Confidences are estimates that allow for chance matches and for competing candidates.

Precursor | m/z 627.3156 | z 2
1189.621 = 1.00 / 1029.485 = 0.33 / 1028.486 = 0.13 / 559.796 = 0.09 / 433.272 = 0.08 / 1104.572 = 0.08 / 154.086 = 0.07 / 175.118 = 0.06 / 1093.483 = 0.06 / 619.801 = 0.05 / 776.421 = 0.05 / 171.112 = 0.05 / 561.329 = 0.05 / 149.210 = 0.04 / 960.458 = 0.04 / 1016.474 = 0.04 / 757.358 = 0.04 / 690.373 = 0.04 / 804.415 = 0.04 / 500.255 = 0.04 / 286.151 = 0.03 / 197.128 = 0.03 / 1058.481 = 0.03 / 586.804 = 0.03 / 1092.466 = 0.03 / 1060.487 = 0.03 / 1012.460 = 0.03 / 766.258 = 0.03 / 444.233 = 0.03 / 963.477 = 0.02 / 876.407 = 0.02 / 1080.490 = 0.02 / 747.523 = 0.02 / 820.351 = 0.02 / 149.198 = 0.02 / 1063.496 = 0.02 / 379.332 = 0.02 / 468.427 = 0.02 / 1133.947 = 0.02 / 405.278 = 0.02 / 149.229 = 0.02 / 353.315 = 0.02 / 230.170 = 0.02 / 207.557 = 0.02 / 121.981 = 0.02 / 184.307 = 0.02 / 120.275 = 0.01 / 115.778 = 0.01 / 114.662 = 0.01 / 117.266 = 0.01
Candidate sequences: {"[TMTpro]-QQENM[Oxidation]QR": 0.90}
Calculated monoisotopic mass: 1252.6155 Da
Mass error: +0.9 ppm
Intensity explained: 15%
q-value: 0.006
Source protein: Eukaryotic translation initiation factor 3 subunit H (Eif3h, Q91WK2)
Position in protein: 282-288
Taxon: Mus musculus
Measured neutral mass: 1252.617 Da
Residues whose order the peaks leave open: M5-Q6
Fragment matches:
y1: 175.118
y2-NH3: 286.151
a1: 405.278
b1: 433.272
y4-CH4SO: 500.255
b2: 561.329
b3: 690.373
y6-CH4SO: 757.358
a4: 776.421
b4: 804.415

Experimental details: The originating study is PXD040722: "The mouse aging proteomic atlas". Material from Mus musculus was analysed. Proteolysis was carried out with trypsin. The peptides were measured on Orbitrap Fusion Lumos.